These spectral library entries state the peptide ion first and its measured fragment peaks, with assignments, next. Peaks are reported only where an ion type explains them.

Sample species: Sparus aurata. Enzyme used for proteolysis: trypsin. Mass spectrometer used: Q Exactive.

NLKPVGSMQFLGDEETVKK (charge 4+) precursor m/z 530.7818
147.112|18 <y1>; 169.132|10 <int(PV-CO)>; 173.055|6 <int(GD)>; 197.127|7 <int(PV)>; 200.138|31 <a2>; 228.133|13 <b2>;
233.163|39 <int(FL-CO)>; 248.138|9 <int(QF-CO)>; 254.148|6 <int(PVG)>; 260.105|11 <int(MQ)>; 261.158|9 <int(FL)>; 275.206|22 <y2>;
276.133|6 <int(QF)>; 286.137|6 <int(LGD)>; 339.201|7 <b3-NH3>; 341.180|12 <int(PVGS)>; 358.200|8 <y6-H2O^2>; 374.274|7 <y3>;
453.230|28 <y8^2>; 475.321|16 <y4>; 509.771|26 <y9^2>; 583.306|17 <y10^2>; 592.341|6 <b6-NH3>; 600.273|6 <int(PVGSMQ)>;
604.363|14 <y5>; 609.368|11 <b6>; 638.329|15 <y11-H2O^2>; 638.823|26 <y11-NH3^2>; 678.390|15 <b7-H2O>; 696.399|33 <b7>;
733.404|20 <y6>; 827.440|11 <b8>; 848.430|13 <y7>; 887.441|8 <y8-H2O>; 905.452|100 <y8>; 955.498|6 <b9>;
1018.535|23 <y9>; 1165.603|10 <y10>
Probability: 0.99